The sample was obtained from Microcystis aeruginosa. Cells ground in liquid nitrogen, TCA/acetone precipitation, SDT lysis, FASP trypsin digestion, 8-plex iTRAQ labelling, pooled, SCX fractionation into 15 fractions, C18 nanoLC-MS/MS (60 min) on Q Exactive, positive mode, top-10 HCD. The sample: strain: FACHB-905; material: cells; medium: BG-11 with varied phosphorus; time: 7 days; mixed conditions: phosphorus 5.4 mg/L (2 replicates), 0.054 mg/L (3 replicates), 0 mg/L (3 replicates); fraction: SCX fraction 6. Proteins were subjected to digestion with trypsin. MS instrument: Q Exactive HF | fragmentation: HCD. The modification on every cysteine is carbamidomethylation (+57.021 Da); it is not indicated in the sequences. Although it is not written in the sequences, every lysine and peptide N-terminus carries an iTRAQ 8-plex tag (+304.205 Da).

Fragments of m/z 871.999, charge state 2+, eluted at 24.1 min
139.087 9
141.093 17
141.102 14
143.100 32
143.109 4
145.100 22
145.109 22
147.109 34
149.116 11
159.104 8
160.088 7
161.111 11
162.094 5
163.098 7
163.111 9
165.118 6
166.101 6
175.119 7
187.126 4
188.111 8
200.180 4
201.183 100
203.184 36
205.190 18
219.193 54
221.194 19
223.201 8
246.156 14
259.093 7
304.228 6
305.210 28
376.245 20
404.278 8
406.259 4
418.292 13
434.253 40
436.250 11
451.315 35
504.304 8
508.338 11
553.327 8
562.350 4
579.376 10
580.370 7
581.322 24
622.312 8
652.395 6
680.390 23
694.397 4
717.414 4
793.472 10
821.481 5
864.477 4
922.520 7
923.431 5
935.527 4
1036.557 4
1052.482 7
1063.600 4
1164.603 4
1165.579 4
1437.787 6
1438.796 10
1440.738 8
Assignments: y(1) (451.32), y(2) (508.34), y(3) (579.38), y(5) (821.48), y(7) (1063.60), b(1) (434.25), b(2) (581.32), b(3) (680.39), b(4) (793.47), b(5) (922.52), b(6) (1036.56), y(3)-NH3 (562.35), a(1) (406.26), a(2) (553.33), a(3) (652.40), whole tag (305.21)
Peptide: EFVLENQAGK
Assignment confidence: firm
Calculated monoisotopic mass: 1741.9824 Da
Explained intensity: 26%
Backbone bonds with an ion: 9 of 9
From protein: Ketol-acid reductoisomerase (NADP(+)) (ilvC, B0JRP2)
Position in protein: 290-299
Measured neutral mass: 1741.983 Da
Order taken from the database: none